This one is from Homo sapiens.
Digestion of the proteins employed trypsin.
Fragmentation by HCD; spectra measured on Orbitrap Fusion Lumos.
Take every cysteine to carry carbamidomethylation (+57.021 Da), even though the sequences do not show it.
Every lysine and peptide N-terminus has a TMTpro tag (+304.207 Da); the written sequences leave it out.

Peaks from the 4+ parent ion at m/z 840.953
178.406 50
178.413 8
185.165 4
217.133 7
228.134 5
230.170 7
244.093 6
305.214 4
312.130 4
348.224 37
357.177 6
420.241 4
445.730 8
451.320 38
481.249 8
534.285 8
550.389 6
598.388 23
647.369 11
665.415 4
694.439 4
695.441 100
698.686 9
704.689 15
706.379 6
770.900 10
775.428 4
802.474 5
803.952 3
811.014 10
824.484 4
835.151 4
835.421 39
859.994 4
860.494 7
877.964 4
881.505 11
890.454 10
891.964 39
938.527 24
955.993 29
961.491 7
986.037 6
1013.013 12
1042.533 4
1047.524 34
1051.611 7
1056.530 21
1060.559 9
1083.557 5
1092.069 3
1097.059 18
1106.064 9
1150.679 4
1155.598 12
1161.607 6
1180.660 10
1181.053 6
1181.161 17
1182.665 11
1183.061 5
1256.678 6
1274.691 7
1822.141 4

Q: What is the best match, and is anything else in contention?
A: DNIQDAVTIHEEIQNSVVLGGEPFK (prob. 0.99)

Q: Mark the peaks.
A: y1 = 451.320 | y2 = 598.388 | y3 = 695.441 | y3++ = 348.224 | y4 = 824.484 | y5 = 881.505 | y6 = 938.527 | y7 = 1051.611 | y8 = 1150.679 | b1 = 420.241 | b2 = 534.285 | b3 = 647.369 | b4 = 775.428 | b5 = 890.454 | b6 = 961.491 | b7 = 1060.559 | b8 = 1161.607 | b9 = 1274.691 | b10++ = 706.379 | b11++ = 770.900 | b12++ = 835.421 | b13++ = 891.964 | b14++ = 955.993 | b15++ = 1013.013 | b16++ = 1056.530 | b17++ = 1106.064 | b18++ = 1155.598 | b9-H2O = 1256.678 | b16-H2O++ = 1047.524 | b17-H2O++ = 1097.059 | int. NI = 228.134 | int. QD = 244.093 | int. IQD = 357.177 | tag ion = 305.214

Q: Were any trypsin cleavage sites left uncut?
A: No missed sites.